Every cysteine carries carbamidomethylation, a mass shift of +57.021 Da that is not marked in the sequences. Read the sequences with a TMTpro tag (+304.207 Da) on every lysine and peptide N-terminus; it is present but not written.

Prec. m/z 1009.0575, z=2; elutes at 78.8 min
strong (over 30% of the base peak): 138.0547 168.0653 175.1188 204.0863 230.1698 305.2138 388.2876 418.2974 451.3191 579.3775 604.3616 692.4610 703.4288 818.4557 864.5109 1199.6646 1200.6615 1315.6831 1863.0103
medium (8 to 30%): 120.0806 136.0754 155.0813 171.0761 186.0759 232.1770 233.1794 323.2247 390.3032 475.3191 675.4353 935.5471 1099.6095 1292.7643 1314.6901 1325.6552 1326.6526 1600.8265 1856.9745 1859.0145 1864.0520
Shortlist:
1. LGEVN(+0.98)TYAGDLQK - 99%
Chemical formula: C77[13C]14H147N17[15N]4O29; Calculated monoisotopic mass: 2016.1025 Da; Intensity explained: 54%; Cleavages seen: 10 of 12; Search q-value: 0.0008; Organism: Homo sapiens; Neutral mass: 2016.100 Da; Stretches of unproven order: T6-Y7, G9-D10
Annotation:
136.08,immonium Y
305.21,cleaved tag
390.30,a1
418.30,b1
451.32,y1
475.32,b2
579.38,y2
604.36,b3
675.44,y3-NH3
692.46,y3
703.43,b4
818.46,b5
864.51,y5
935.55,y6
1199.66,y8
1314.69,y9
1315.68,y9 M+1
1325.66,b10
1326.65,b10 M+1

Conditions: The sample is from Homo sapiens. Enzyme used for proteolysis: trypsin. Spectra were recorded on Orbitrap Exploris 480 using HCD fragmentation.